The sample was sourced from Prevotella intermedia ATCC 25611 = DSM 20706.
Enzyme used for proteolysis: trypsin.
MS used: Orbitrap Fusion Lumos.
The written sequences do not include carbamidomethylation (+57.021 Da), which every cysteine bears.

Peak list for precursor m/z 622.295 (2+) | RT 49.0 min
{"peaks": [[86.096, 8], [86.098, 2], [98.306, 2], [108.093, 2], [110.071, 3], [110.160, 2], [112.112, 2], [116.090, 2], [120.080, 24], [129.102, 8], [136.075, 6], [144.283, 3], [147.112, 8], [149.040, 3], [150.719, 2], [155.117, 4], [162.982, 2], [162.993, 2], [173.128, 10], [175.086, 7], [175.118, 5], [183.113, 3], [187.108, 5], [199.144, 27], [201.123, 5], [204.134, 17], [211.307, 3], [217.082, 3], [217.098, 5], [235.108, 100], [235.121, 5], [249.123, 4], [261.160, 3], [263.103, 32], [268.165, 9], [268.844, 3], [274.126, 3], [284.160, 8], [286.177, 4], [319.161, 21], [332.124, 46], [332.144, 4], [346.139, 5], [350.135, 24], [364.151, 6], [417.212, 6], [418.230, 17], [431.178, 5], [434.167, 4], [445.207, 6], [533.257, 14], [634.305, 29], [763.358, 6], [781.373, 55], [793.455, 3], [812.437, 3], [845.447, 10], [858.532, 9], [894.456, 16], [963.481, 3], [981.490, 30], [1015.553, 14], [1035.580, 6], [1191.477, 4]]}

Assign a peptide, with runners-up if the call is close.
#1 DFSLFTDVDGK: 0.99

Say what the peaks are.
- 86.096: immonium L/I
- 120.080: immonium F
- 129.102: y1-H2O
- 147.112: y1
- 173.128: internal SL-CO
- 183.113: internal SL-H2O
- 187.108: y2-NH3
- 201.123: internal SL
- 204.134: y2
- 217.082: internal TD
- 235.108: a2
- 249.123: internal FT
- 261.160: internal LF
- 263.103: b2
- 319.161: y3
- 332.124: b3-H2O
- 346.139: internal FTD-H2O
- 350.135: b3
- 364.151: internal FTD
- 418.230: y4
- 431.178: internal TDVD
- 445.207: b4-H2O
- 533.257: y5
- 634.305: y6
- 763.358: y7-H2O
- 781.373: y7
- 894.456: y8
- 963.481: y9-H2O
- 981.490: y9

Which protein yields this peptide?
Chaperone protein HtpG (CTI18_12385, A0A2G8I880), residues 390 to 400; number of other genes with the same peptide: 12.

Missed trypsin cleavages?
Missed sites: 0.

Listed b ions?
b2 and b3.